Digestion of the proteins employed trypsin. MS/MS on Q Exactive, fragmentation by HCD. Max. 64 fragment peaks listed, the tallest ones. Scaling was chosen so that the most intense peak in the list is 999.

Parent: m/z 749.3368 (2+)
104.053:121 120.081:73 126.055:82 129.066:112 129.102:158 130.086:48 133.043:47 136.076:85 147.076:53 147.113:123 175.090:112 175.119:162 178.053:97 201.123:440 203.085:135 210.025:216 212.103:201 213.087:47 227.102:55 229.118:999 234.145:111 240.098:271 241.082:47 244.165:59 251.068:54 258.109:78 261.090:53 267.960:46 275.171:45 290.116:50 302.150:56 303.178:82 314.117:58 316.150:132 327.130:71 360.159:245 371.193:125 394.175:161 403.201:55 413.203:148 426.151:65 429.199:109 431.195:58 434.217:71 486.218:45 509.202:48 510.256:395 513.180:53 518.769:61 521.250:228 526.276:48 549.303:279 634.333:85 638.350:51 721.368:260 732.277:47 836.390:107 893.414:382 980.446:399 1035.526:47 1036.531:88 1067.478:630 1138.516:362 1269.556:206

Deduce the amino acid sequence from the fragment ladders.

The neutral mass of the precursor (m/z 749.3368, 2+) is 1496.659 Da.

Take water plus a proton (19.018) as the start and read the y series from the C-terminus:
y1 175.119: +156.101 = R
y2 303.178: +128.059 = Q
y3 434.217: +131.039 = M
y4 521.250: +87.033 = S
y5 634.333: +113.083 = L/I
y6 721.368: +87.035 = S
y7 836.390: +115.022 = D
y8 893.414: +57.024 = G
y9 980.446: +87.032 = S
y10 1067.478: +87.032 = S
y11 1138.516: +71.038 = A
y12 1269.556: +131.040 = M
Intact peptide (MH+) less the final y ion: 228.11 = a gap consistent with D + L/I, or E + V, or M + P

b series, read from the N-terminus, beginning at a proton (1.007):
b2 229.118: +228.111 = a gap consistent with D + L/I, or E + V, or M + P
b3 360.159: +131.041 = M
b4 431.195: +71.036 = A

Together the steps give {228.111}MASSGDSLSMQR, with each open stretch written as its mass. Read L as L or I.

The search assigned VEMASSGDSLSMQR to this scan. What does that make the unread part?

The gap of 228.111 is VE, calculated 228.111.
Peptide mass: 1496.660 Da (calculated).

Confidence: very high, 99%
Fragment annotation: 229.118 (b2), 1067.478 (y10), 201.123 (a2), 980.446 (y9), 893.414 (y8), 1138.516 (y11), 721.368 (y6), 360.159 (b3), 521.250 (y4), 1269.556 (y12), 175.119 (y1), 203.085 (int(MA)), 316.150 (int(DSL)), 104.053 (M immonium), 175.090 (int(MA-CO)), 836.390 (y7), 634.333 (y5), 303.178 (y2), 434.217 (y3), 431.195 (b4), 403.201 (a4), 261.090 (int(EM)), 290.116 (int(MAS))